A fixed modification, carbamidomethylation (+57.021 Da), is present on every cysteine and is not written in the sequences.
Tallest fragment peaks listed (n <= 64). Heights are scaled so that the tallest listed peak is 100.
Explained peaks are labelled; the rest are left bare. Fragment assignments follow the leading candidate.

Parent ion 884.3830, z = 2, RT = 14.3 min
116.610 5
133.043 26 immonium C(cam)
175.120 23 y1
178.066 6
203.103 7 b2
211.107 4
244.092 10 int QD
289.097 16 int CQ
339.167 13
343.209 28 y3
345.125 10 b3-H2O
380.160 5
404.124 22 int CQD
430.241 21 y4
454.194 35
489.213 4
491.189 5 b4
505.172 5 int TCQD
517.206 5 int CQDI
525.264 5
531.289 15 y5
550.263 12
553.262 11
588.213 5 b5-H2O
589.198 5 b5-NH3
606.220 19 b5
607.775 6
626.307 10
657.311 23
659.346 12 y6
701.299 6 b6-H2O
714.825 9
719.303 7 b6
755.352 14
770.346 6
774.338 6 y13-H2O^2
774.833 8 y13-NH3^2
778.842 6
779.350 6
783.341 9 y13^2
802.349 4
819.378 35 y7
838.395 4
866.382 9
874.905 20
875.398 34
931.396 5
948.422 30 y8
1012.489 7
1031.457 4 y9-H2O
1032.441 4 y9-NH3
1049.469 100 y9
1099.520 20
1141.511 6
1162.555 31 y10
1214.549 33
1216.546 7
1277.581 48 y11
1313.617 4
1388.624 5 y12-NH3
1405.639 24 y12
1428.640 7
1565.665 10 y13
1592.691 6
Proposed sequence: TTCQDITECQTSPAR
Conf.: 99%
Alternatives: none in contention
Mods: only the fixed ones
Chemical formula: C68H114N22O29S2
Error: -2.8 ppm
Intensity explained: 62%
Cleavages seen: 12 of 14
Protein: Fibulin-2 (Fbln2, P37889)
Organism: Mus musculus
Neutral mass: 1766.751 Da

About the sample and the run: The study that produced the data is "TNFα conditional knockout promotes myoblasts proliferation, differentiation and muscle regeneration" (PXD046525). Source species: Mus musculus. Experimental condition: material: primary myoblasts; genotype: floxed control (Tnf flox); time: 2 days differentiation; extract: nuclear protein fraction. Cleavage enzyme: trypsin. Acquisition details: instrument Orbitrap Exploris 480, fragmentation HCD.